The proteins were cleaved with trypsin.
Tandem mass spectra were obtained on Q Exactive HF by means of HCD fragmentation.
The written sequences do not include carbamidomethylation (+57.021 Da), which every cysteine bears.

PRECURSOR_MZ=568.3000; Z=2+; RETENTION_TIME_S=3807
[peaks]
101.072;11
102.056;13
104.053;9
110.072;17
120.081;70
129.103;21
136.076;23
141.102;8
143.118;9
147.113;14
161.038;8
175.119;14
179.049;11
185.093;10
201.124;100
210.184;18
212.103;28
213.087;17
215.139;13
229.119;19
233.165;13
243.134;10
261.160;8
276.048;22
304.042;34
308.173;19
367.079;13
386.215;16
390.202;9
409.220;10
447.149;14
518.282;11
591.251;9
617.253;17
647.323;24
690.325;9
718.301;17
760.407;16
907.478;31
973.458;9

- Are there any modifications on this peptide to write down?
  Negative.

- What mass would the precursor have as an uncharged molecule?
  The calculation (m/z − 1.00728) × 2 returns 1134.585 Da.

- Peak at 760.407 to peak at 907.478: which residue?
  Here the gap is 147.071, a match for phenylalanine (F) with its residue mass of 147.068.

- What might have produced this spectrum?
  DIFLELEEK - 0.99

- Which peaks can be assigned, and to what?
  y1 at 147.113 | y4 at 518.282 | y5 at 647.323 | y6 at 760.407 | y7 at 907.478 | b2 at 229.119 | y1-H2O at 129.103 | a2 at 201.124 | internal-FLE at 390.202 | imm E at 102.056 | imm F at 120.081

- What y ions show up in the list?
  y1, y4, y5, y6 and y7.

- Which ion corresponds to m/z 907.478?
  What appears at m/z 907.478 is y7, namely the last 7 residues (FLELEEK), charge 1+.